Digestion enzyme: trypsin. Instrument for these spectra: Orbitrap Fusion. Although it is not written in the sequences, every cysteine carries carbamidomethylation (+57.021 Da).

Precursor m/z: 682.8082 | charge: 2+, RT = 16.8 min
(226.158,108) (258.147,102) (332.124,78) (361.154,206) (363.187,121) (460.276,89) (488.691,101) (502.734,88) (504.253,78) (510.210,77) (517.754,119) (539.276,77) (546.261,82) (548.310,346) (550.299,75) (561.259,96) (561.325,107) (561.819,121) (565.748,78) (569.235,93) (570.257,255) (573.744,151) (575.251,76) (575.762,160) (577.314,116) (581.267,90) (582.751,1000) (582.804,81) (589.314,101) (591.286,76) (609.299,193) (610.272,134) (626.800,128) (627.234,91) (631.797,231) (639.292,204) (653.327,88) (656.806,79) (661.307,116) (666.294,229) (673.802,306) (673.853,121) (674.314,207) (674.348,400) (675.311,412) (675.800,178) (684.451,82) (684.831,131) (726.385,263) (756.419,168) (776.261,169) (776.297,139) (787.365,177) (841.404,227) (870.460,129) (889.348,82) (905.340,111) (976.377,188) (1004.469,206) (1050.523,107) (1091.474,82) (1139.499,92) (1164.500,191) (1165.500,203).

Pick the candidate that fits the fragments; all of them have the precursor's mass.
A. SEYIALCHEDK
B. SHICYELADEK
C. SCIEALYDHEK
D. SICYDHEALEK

Option D, SICYDHEALEK. Matched ions (b and y): 1 for A, 1 for B, 5 for C and 14 for D.

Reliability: 99%
What each peak is:
ion	m/z
y(2)-H2O	258.15
b(3)	361.15
y(4)	460.28
b(8)++	488.69
y(8)++	502.73
y(9)-H2O++	573.74
y(9)++	582.75
y(5)	589.31
y(10)++	639.29
precursor-H2O++	673.80
y(6)	726.39
b(6)	776.30
y(7)	841.40
b(7)	905.34
b(8)	976.38
y(8)	1004.47
y(9)	1164.50
y(9) 13C	1165.50